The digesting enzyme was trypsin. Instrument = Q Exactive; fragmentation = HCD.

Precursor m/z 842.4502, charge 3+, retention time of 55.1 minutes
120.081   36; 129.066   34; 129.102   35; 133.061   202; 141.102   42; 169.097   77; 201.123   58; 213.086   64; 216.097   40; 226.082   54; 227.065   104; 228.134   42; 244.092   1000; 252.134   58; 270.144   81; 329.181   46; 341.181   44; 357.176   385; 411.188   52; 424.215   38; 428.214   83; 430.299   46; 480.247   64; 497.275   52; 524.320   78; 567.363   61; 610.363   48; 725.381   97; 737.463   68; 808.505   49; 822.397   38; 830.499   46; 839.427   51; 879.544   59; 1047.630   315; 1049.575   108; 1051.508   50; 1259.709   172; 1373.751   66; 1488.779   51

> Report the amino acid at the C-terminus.
Lysine (K)

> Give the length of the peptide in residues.
The peptide has 25 residues.

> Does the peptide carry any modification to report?
Nope.

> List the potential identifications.
DQIAPATLNLDNPDPAAAGLHLVAK
Certainty: 99%

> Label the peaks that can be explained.
129.07 internal AG, 129.10 y1-H2O+, 141.10 internal AP-CO, 169.10 internal AP, 201.12 y2-NH3+, 213.09 internal PD, 216.10 a2+, 226.08 b2-H2O+, 227.07 b2-NH3+, 228.13 internal LN, 244.09 b2+, 252.13 internal PAT-H2O, 270.14 internal PAT, 329.18 a3+, 341.18 internal APAT, 357.18 b3+, 411.19 b4-NH3+, 428.21 b4+, 430.30 y4+, 497.28 internal PATLN, 524.32 y11++, 567.36 y5+, 737.46 y7+, 808.51 y8+, 879.54 y9+, 1047.63 y11+, 1049.58 y21++, 1259.71 y13+, 1373.75 y14+, 1488.78 y15+

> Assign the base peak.
The annotation at m/z 244.092 is b2+, which stands for the first 2 residues (DQ), charge 1+.

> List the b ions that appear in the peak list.
b2, b3 and b4.

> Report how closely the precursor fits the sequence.
The deviation from the calculated m/z of 842.4501 is +0.1 ppm.